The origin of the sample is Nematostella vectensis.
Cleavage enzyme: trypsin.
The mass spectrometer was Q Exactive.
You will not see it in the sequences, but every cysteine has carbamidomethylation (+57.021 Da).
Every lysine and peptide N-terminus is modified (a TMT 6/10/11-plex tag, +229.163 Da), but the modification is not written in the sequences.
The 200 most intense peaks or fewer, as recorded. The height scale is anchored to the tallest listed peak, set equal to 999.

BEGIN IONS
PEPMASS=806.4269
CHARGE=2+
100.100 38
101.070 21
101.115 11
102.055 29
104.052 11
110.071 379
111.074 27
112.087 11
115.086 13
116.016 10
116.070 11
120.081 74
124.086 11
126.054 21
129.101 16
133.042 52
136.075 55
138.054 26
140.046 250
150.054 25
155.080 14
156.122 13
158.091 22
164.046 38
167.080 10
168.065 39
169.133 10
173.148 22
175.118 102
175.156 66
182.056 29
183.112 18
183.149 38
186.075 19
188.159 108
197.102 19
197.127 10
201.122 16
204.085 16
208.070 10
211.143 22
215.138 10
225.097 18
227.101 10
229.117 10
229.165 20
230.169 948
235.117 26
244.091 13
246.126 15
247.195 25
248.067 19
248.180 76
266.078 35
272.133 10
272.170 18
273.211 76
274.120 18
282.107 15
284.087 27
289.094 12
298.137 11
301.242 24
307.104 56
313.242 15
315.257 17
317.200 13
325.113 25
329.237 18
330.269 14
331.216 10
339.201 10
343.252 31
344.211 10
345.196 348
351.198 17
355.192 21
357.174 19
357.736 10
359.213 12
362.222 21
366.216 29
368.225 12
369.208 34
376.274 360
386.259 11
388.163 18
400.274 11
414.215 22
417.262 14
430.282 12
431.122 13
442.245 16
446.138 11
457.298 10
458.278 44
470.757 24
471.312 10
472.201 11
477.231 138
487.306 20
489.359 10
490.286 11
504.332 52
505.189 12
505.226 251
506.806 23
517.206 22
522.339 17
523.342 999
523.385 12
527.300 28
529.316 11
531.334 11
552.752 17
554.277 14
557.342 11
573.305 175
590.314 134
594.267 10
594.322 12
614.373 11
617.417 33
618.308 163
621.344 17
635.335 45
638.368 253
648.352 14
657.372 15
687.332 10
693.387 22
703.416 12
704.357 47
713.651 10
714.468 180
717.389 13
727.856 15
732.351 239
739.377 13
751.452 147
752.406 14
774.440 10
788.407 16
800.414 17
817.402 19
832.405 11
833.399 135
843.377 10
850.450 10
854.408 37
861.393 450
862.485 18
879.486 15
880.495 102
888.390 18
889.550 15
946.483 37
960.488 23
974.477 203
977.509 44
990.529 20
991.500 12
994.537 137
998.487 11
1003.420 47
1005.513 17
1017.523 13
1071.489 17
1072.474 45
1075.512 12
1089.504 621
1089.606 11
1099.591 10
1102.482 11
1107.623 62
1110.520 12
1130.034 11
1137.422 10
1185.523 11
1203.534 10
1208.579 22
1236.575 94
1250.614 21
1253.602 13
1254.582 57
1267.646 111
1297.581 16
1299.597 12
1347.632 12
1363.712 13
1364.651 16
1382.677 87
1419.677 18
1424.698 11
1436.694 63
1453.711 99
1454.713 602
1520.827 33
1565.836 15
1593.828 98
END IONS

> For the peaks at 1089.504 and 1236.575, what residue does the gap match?
The spacing of 147.071 matches phenylalanine (F), whose residue mass is 147.068.

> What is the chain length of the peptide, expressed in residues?
Residue count: 9.

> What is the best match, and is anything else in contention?
1. DCLNEIDFK (99%)

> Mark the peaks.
{"102.055": "immonium E", "120.081": "immonium F", "133.042": "immonium C(cam)", "201.122": "int. ID-28", "229.117": "int. ID", "230.169": "whole tag", "244.091": "int. NE", "246.126": "int. CL-28", "274.120": "int. CL", "317.200": "a1", "345.196": "b1", "357.174": "int. LNE", "376.274": "y1", "388.163": "int. CLN", "472.201": "int. NEID", "477.231": "a2", "505.226": "b2", "517.206": "int. CLNE", "523.342": "y2", "590.314": "a3", "618.308": "b3", "621.344": "y3-17", "638.368": "y3", "704.357": "a4", "732.351": "b4", "751.452": "y4", "833.399": "a5", "843.377": "b5-18", "861.393": "b5", "862.485": "y5-18", "880.495": "y5", "946.483": "a6", "974.477": "b6", "977.509": "y6-17", "994.537": "y6", "1071.489": "b7-18", "1072.474": "b7-17", "1089.504": "b7", "1089.606": "y7-18", "1107.623": "y7", "1208.579": "a8", "1236.575": "b8", "1250.614": "y8-17", "1267.646": "y8"}

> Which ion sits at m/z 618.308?
m/z: 618.308 | Ion: b3 | Description: the first 3 residues (DCL), charge 1+